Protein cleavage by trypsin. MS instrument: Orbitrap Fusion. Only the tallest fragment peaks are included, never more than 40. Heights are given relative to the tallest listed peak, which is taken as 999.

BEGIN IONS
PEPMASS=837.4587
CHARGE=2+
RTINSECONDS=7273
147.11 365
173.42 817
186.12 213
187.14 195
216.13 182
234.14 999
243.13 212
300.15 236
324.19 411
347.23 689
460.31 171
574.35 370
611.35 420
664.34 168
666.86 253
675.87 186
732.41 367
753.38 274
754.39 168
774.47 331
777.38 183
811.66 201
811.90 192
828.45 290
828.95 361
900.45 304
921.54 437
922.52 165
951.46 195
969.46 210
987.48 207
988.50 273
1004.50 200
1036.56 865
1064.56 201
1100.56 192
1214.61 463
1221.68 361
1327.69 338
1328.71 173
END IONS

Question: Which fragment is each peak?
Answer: 147.11 [y1]; 234.14 [y2]; 347.23 [y3]; 460.31 [y4]; 574.35 [y5]; 774.47 [y7]; 921.54 [y8]; 1036.56 [y9]; 1221.68 [y11]; 611.35 [y11^2]; 675.87 [y12^2]; 732.41 [y13^2]; 324.19 [b3]; 753.38 [b7]; 900.45 [b8]; 987.48 [b9]; 1100.56 [b10]; 1214.61 [b11]; 1327.69 [b12]; 216.13 [y2-H2O]; 666.86 [y12-H2O^2]; 969.46 [b9-H2O]; 828.45 [parent-H2O^2]; 828.95 [parent-NH3^2]; 186.12 [internal GK]; 243.13 [internal LE]; 300.15 [internal LEG]

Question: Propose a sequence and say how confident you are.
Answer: {"[-17.0265]-QVLEGKDFSINIISK": 0.99}

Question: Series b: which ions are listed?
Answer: b3, b7, b8, b9, b10, b11 and b12.

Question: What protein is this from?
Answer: Glucose-6-phosphate isomerase (pgi, A0ABV2FXC2, Enterocloster citroniae), residues 131 to 145 (other genes whose proteins hold it: 2).

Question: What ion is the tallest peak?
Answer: Assignment for m/z 234.14: y2, i.e. the last 2 residues (SK), charge 1+.

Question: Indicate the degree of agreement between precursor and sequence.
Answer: The mass error is -0.4 ppm, as the calculated m/z is 837.4591.